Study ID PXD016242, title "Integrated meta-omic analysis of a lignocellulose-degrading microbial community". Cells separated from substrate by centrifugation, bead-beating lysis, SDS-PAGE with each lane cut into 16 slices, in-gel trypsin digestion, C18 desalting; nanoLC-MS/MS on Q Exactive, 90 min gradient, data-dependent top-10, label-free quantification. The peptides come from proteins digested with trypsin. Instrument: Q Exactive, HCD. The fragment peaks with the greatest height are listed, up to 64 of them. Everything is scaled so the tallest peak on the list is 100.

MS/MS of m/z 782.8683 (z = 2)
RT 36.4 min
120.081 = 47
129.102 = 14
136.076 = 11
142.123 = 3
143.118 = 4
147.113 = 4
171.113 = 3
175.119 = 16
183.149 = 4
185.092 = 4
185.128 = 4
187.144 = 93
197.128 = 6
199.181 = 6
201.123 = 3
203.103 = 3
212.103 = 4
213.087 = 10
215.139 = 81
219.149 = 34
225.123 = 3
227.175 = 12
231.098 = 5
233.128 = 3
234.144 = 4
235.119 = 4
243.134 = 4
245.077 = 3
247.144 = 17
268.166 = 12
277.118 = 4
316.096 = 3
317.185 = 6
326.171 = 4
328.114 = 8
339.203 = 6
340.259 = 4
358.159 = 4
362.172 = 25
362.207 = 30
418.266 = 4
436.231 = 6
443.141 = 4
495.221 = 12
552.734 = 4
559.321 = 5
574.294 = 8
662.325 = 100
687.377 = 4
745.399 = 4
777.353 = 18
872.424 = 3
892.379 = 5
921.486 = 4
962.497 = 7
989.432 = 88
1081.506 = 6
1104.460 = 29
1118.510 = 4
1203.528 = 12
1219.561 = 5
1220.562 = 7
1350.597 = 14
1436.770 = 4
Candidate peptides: {"TIFVN(deam)PDDPENFR": 0.99}
Modified residues: deamidation on N5
Precursor error: +1.0 ppm
Share of listed intensity explained: 76%
Species: Thermoclostridium stercorarium
Fragment annotation:
120.081 = 47 imm F
129.102 = 14 n/a
136.076 = 11 n/a
142.123 = 3 n/a
143.118 = 4 n/a
147.113 = 4 n/a
171.113 = 3 n/a
175.119 = 16 y1
183.149 = 4 n/a
185.092 = 4 N(deam)P-CO internal
185.128 = 4 n/a
187.144 = 93 a2
197.128 = 6 b2-H2O
199.181 = 6 n/a
201.123 = 3 n/a
203.103 = 3 n/a
212.103 = 4 n/a
213.087 = 10 N(deam)P internal
215.139 = 81 b2
219.149 = 34 FV-CO internal
225.123 = 3 n/a
227.175 = 12 n/a
231.098 = 5 n/a
233.128 = 3 n/a
234.144 = 4 n/a
235.119 = 4 n/a
243.134 = 4 n/a
245.077 = 3 n/a
247.144 = 17 FV internal
268.166 = 12 n/a
277.118 = 4 n/a
316.096 = 3 n/a
317.185 = 6 n/a
326.171 = 4 n/a
328.114 = 8 N(deam)PD internal
339.203 = 6 n/a
340.259 = 4 n/a
358.159 = 4 n/a
362.172 = 25 FVN(deam) internal
362.207 = 30 b3
418.266 = 4 n/a
436.231 = 6 y3
443.141 = 4 N(deam)PDD internal
495.221 = 12 y8^2+
552.734 = 4 y9^2+
559.321 = 5 n/a
574.294 = 8 n/a
662.325 = 100 y5
687.377 = 4 n/a
745.399 = 4 n/a
777.353 = 18 y6
872.424 = 3 n/a
892.379 = 5 y7
921.486 = 4 n/a
962.497 = 7 n/a
989.432 = 88 y8
1081.506 = 6 n/a
1104.460 = 29 y9
1118.510 = 4 n/a
1203.528 = 12 y10
1219.561 = 5 n/a
1220.562 = 7 n/a
1350.597 = 14 y11
1436.770 = 4 n/a